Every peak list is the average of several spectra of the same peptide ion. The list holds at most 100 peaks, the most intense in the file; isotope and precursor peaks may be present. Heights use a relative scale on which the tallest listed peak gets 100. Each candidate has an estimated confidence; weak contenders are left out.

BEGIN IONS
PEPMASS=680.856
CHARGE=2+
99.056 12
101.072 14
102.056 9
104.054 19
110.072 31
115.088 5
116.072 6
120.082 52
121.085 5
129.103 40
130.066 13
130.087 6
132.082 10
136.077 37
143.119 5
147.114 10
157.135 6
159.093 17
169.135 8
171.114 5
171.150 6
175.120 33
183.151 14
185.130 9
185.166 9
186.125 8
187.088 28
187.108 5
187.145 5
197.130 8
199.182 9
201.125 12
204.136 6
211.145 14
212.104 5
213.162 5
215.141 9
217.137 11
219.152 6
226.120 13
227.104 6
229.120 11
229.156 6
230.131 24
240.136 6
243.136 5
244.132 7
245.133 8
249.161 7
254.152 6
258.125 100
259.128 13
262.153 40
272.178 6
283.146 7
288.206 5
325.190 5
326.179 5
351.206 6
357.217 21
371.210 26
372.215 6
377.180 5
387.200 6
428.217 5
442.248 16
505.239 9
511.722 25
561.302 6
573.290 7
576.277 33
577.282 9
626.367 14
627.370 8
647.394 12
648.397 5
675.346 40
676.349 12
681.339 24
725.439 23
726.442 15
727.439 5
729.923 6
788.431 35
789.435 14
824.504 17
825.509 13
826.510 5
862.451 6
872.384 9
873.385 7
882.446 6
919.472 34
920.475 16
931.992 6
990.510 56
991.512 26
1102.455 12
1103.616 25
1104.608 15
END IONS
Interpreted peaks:
175.12  y1
262.15  y2
377.18  y3
505.24  y4
576.28  y5
675.35  y6
788.43  y7
919.47  y8
990.51  y9
258.13  b2
371.21  b3
442.25  b4
573.29  b5
230.13  a2
143.12  int VA-CO
157.14  int IA-CO
171.11  int VA
185.13  int IA
185.17  int LV-CO
213.16  int LV
217.14  int ML-CO
245.13  int ML
101.07  immonium Q
104.05  immonium M
159.09  immonium W
259.13  b2 isotope
372.22  b3 isotope
577.28  y5 isotope
676.35  y6 isotope
789.44  y7 isotope
920.48  y8 isotope
991.51  y9 isotope
First choice: AWIAMLVAQDSR, firm
Formula: C60H97N17O17S
Bond coverage: 10 of 11
Organism: Escherichia coli
Order taken from the database: A1-W2

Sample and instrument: Sample source (organism): Escherichia coli. How were the ions fragmented? By HCD.